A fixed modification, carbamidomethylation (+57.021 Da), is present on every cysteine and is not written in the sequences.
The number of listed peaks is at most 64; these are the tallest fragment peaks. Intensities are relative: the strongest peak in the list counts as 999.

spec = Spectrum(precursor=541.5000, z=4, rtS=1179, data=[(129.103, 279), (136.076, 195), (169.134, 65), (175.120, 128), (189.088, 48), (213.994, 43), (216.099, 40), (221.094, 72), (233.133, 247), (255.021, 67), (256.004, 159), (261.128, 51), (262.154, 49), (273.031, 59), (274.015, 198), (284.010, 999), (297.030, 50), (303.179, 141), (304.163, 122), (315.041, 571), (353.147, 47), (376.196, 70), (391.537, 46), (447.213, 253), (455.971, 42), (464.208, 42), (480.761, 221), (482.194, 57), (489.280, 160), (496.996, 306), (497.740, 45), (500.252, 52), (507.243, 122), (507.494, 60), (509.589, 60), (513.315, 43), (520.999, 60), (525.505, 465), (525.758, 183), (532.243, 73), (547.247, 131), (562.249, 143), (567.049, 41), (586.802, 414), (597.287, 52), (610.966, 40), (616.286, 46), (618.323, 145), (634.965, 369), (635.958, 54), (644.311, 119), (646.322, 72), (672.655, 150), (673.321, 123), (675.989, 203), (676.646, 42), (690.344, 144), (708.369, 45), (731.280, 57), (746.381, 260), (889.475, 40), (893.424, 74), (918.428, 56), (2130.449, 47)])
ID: M(+15.99)LGGDEEKDPDAAKKEEER, probability 0.90
Modified residues: oxidation on M1
Chemical formula: C87H143N25O37S
Cleavages seen: 11 of 18
Protein: Complexin-1 (CPLX1, O14810)
Protein's organism: Homo sapiens
Neutral mass: 2161.971 Da
Assignments: y1+ (175.120), y2+ (304.163), y4+ (562.249), y5+ (690.344), y7+ (889.475), y8++ (480.761), y10++ (586.802), y10+++ (391.537), y11++ (644.311), y12++ (708.369), y17+++ (634.965), y18+++ (672.655), b2+ (261.128), y5-NH3+ (673.321), a2+ (233.133), parent-CH4SO++++ (525.505), parent-CH4SO++++ isotope (525.758)

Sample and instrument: The sample originates from Homo sapiens. Proteolysis was carried out with trypsin. Precursor fragmentation: HCD.